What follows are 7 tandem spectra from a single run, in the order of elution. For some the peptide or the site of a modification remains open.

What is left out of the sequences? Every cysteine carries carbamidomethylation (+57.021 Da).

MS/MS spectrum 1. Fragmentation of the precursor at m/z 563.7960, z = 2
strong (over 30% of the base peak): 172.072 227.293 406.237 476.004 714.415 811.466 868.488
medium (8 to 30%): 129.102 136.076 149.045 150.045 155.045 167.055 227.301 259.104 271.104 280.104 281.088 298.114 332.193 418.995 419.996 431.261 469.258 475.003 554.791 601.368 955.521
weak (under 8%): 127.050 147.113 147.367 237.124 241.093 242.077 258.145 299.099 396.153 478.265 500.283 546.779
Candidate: GNSGPP[+15.9949]GIVGQK (75%)
Labelled peaks:
y1 147.113
y3 332.193
y4 431.261
y6 601.368
y7 714.415
y8 811.466
y8^2 406.237
y9 868.488
y10 955.521
y10^2 478.265
b2 172.072
b3 259.104
y1-18 129.102
y2-17 258.145
y10-18^2 469.258
b2-17 155.045
b3-18 241.093
b3-17 242.077
b4-18 298.114
b4-17 299.099
b5-17 396.153
precursor-18^2 554.791

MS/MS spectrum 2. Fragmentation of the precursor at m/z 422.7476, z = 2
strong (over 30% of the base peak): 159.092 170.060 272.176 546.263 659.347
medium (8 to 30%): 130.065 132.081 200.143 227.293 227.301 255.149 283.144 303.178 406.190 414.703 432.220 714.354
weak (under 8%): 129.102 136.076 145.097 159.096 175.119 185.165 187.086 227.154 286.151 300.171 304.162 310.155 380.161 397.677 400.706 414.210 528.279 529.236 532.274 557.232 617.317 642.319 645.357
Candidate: KAIEVER (60%)
Labelled peaks:
y1 175.119
y2 304.162
y4 532.274
y5 645.357
y2-18 286.151

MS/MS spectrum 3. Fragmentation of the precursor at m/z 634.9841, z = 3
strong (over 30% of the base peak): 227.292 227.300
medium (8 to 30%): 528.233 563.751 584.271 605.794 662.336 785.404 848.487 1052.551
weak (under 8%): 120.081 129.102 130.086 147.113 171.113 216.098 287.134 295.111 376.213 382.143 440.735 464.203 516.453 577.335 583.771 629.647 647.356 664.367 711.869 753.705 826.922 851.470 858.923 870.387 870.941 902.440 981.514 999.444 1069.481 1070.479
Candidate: VSM[+15.9949]FVLGTGDEPPPERR (85%)
Error: -0.0 ppm
Order taken from the database: G7-D10, P12-R17
Labelled peaks:
y6^2 376.213
y7^2 440.735
y11^2 605.794
y12^2 662.336
y13^2 711.869
y14^2 785.404
y15^2 858.923
y16^2 902.440
y15-64^2 826.922
GTG internal 216.098
SM[+15.9949]F internal 382.143
Imm-F 120.081

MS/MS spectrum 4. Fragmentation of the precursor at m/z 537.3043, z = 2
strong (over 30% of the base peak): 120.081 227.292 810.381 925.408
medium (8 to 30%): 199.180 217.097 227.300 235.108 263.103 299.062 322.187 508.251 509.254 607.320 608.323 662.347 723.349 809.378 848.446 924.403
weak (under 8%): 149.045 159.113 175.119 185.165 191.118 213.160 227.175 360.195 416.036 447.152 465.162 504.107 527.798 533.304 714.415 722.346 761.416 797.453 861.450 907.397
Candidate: LVM[+15.9949]LETVPR (50%)
Labelled peaks:
y1 175.119
y6 714.415
y7 861.450
b2 213.160
b3 360.195
y7-64 797.453
a2 185.165

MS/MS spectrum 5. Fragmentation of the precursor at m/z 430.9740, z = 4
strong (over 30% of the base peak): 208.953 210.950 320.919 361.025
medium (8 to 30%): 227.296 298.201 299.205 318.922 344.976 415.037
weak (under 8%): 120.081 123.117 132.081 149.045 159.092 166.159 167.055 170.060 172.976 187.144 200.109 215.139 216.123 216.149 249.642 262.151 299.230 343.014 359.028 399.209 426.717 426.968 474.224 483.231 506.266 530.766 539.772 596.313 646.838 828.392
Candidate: WELTILHTNDVHSR (90%)
Error: -1.4 ppm
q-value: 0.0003
Order taken from the database: W1-L3, T8-D10, S13-R14
Labelled peaks:
y2 262.151
y3 399.209
y3^2 200.109
y4^2 249.642
y7 828.392
y8^2 483.231
y9^2 539.772
y10^2 596.313
y11^2 646.838
y8-18^2 474.224
y9-18^2 530.766
precursor-17^4 426.717
Imm-W 159.092
precursor-17^4 M+1 426.968

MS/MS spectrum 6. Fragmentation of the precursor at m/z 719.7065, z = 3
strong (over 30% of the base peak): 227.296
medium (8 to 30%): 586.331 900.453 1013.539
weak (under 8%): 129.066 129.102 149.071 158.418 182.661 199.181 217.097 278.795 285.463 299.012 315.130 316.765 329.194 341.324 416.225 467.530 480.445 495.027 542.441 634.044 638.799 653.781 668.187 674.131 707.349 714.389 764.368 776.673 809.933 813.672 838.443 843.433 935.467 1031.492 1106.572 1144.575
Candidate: GAQGPAGPAGPP[+15.9949]GLIGEQGISGPR (70%)
Labelled peaks:
y3 329.194
y4 416.225
y6 586.331
y7 714.389
y8 843.433
y9 900.453
y10 1013.539
y17^2 809.933
y18^2 838.443
b2 129.066
b9 707.349
b10 764.368
b13 1031.492
b14 1144.575
GEQ internal 315.130

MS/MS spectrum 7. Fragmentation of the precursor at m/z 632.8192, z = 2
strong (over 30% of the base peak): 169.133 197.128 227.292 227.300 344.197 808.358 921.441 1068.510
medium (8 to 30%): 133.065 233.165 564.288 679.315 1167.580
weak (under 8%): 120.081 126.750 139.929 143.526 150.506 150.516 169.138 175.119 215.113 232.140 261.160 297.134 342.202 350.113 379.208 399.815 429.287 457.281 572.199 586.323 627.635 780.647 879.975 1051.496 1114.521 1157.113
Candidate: PVFIEDANFGR (99%)
Error: -0.7 ppm
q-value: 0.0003
Order taken from the database: A7-N8
Labelled peaks:
y1 175.119
y2 232.140
y3 379.208
y5 564.288
y6 679.315
y7 808.358
y8 921.441
y9 1068.510
y10 1167.580
b2 197.128
b3 344.197
b4 457.281
b5 586.323
y2-17 215.113
a2 169.133
a4 429.287
FI-28 internal 233.165
FI internal 261.160
Imm-F 120.081

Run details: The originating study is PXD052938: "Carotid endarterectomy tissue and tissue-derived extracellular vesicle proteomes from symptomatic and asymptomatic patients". The analysed material came from Homo sapiens. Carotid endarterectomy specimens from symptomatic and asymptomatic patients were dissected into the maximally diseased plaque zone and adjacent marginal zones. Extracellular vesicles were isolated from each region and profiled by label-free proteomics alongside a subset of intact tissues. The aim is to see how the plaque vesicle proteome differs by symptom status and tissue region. The proteins were cleaved with trypsin. The instrument was Orbitrap Exploris 480, and the fragmentation method was HCD.